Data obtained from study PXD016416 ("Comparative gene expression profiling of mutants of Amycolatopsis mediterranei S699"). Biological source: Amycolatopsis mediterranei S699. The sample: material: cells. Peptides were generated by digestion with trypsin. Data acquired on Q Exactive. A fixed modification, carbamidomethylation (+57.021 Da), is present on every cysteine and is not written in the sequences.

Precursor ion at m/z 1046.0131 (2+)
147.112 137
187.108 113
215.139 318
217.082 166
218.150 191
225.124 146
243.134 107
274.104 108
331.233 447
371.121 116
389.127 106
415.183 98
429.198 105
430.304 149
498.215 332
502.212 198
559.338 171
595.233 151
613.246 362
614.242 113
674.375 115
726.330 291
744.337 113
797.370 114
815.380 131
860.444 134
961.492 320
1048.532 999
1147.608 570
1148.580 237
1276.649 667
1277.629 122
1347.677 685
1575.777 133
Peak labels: 1048.532 = y9, 1347.677 = y12, 1276.649 = y11, 1147.608 = y10, 331.233 = y3, 613.246 = b6-H2O, 498.215 = b5-H2O, 961.492 = y8, 215.139 = a2, 726.330 = b7-H2O, 218.150 = y2, 559.338 = y5, 217.082 = int(DT), 430.304 = y4, 225.124 = b2-H2O, 147.112 = y1, 860.444 = y7, 1575.777 = y14, 815.380 = b8, 674.375 = y6, 797.370 = b8-H2O, 744.337 = b7, 187.108 = int(VS), 274.104 = int(GDT), 243.134 = b2, 429.198 = int(DLAE), 415.183 = b4
Interpretation: ELGDTDLAEVSTWDEVLAK (99%)
Formula: C91H143N21O35 | Precursor error: +2.9 ppm | Bonds covered: 15 of 18 | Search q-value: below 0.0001 | Species: Amycolatopsis mediterranei